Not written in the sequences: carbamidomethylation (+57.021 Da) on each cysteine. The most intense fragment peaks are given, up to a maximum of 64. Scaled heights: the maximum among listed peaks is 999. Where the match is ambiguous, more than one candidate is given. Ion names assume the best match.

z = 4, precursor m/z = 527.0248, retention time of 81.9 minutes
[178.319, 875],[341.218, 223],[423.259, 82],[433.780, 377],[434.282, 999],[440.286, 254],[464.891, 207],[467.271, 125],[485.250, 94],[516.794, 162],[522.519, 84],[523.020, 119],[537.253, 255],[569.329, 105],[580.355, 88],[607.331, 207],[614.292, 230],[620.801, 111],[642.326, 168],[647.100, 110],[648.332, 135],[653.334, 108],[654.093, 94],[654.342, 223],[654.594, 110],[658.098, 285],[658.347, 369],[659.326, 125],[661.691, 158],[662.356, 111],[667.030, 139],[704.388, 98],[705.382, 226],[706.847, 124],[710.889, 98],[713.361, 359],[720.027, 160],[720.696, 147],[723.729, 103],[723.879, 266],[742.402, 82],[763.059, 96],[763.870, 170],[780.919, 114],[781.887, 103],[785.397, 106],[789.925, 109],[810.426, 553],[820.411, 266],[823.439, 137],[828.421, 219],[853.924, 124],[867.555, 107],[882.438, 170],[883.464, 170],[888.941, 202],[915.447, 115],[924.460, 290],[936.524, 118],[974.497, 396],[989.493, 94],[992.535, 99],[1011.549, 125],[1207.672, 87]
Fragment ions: 537.253 y10²⁺, 828.421 y15²⁺, 642.326 z12²⁺, 706.847 z13²⁺, 763.870 z14²⁺, 820.411 z15²⁺, 888.941 z16²⁺, 924.460 z17²⁺, 659.326 z18³⁺, 516.794 b9²⁺, 467.271 c4, 580.355 c5, 823.439 c7, 936.524 c8, 1207.672 c11, 705.382 c13²⁺, 785.397 c14²⁺, 853.924 c15²⁺, 882.438 c16²⁺, 974.497 c18²⁺, 522.519 precursor-H2O⁴⁺
Sequences that fit:
* IQAHINELLGTMACHGAIR	0.50
* IQAHLNELLGTMACHGAIR	0.50
The sequence fits with Ile and with Leu.
Observed mass: 2104.070 Da
Likely interfering peptide: LGGLVEFYR (2+), giving 341.218 b4, 440.286 b5, 485.250 y3, 569.329 b6, 614.292 y4, 713.361 y5, 883.464 y7

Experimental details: Digested with trypsin. Method used for fragmentation: EThcD.